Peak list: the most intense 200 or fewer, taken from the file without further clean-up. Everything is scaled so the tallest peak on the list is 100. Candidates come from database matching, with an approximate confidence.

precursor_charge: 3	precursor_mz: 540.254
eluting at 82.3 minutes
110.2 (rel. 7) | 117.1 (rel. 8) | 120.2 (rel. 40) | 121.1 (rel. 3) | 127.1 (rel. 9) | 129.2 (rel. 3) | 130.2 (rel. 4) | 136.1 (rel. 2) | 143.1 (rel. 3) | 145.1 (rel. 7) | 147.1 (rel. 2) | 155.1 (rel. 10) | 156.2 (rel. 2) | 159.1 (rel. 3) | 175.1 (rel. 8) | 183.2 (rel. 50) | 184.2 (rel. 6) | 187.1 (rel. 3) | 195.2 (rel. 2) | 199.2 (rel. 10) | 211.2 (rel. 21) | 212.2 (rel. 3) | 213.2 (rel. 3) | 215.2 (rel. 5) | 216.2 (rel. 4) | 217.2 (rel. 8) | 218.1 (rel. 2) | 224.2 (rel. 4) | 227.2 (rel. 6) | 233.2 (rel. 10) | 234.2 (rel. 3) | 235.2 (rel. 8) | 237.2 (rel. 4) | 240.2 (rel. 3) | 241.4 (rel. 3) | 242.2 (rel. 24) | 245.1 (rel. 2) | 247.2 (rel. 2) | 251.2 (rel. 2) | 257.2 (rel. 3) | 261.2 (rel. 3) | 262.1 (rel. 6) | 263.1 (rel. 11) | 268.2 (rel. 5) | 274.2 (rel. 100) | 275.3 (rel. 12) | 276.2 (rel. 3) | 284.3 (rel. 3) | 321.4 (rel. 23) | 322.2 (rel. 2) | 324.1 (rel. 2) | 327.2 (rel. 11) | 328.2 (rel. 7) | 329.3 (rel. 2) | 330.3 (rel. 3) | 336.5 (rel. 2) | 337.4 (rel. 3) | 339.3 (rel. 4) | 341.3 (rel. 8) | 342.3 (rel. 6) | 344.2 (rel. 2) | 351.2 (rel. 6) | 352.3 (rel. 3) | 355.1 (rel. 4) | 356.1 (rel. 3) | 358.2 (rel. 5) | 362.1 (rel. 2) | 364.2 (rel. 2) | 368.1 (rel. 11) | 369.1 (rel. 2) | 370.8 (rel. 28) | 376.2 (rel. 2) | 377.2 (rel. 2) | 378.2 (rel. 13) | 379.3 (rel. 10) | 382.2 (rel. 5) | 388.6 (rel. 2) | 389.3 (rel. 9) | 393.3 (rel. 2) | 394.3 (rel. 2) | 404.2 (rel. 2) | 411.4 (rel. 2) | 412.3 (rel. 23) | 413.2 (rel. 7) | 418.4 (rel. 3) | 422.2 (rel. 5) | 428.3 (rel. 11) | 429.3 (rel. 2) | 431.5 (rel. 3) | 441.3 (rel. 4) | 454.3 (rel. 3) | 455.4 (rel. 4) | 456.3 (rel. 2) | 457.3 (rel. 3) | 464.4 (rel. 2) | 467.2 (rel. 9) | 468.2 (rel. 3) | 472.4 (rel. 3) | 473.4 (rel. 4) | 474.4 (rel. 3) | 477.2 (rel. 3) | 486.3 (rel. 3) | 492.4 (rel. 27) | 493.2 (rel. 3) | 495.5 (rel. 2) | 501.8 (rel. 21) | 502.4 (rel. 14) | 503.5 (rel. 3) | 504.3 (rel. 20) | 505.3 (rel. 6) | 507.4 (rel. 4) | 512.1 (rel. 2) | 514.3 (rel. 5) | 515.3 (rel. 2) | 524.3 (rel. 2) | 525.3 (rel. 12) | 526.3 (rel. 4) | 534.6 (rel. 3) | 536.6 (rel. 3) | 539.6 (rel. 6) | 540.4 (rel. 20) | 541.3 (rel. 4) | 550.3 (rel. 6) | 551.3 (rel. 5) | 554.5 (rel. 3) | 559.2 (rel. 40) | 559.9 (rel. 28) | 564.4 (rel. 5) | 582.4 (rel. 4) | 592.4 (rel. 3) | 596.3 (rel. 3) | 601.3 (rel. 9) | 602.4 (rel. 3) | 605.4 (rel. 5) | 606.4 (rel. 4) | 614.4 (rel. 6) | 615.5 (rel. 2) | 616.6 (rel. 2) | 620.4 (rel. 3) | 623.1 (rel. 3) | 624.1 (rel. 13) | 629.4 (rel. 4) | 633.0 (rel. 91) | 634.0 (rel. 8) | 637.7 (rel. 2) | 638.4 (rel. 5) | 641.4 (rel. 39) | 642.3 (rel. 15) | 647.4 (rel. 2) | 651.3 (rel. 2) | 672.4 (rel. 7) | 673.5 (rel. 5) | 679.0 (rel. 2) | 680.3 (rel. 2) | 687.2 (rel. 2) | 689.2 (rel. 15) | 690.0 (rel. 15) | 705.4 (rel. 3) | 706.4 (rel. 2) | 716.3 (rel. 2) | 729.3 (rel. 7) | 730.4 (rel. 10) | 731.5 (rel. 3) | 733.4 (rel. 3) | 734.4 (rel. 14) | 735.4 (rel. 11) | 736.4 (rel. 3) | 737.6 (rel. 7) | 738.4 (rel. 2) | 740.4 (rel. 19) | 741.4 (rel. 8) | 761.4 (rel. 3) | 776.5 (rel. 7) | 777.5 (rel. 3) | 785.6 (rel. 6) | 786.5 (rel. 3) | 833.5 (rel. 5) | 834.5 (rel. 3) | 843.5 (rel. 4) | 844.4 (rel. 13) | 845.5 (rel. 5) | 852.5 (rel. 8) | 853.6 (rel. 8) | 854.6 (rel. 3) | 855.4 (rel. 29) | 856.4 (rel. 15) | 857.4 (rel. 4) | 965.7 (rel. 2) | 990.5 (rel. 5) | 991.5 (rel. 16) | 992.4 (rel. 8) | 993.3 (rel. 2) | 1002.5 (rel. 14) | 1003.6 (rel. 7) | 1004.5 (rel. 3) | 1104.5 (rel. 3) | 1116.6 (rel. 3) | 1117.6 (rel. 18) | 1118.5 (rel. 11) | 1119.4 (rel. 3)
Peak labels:
175.1	y1+ +R
274.2	y2+ +V
389.3	y3+ +D
504.3	y4+ +D
641.4	y5+ +H
321.4	y5++
740.4	y6+ +V
370.8	y6++
855.4	y7+ +D
428.3	y7++
1002.5	y8+ +F
501.8	y8++
1117.6	y9+ +N[Deamidated]
559.2	y9++
633.0	y10++ +F
145.1	b2+ +SG
242.2	b3+ +P
127.1	b2-H2O+
117.1	a2+
120.2	imm. F
505.3	y4+ iso1
642.3	y5+ iso1
741.4	y6+ iso1
856.4	y7+ iso1
1003.6	y8+ iso1
1118.5	y9+ iso1
Sequence: SGPLFN[Deamidated]FDVHDDVR
Certainty: 90%
Formula: C72H103N19O24
Protein: Protein FAM50A (FAM50A, Q14320)
Position in protein: 276-289
Organism: Homo sapiens
Precursor neutral mass: 1617.740 Da

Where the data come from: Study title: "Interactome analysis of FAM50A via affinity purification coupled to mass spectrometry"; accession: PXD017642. Taxonomy: Homo sapiens. Recorded for this sample: strain: HEK-293T/17; material: cells, whole-cell extract; extract: streptavidin affinity purification, on-bead tryptic digest. The protease used was trypsin. Measured on Orbitrap Fusion (HCD). The fragment scans are low resolution (about ±0.5 m/z).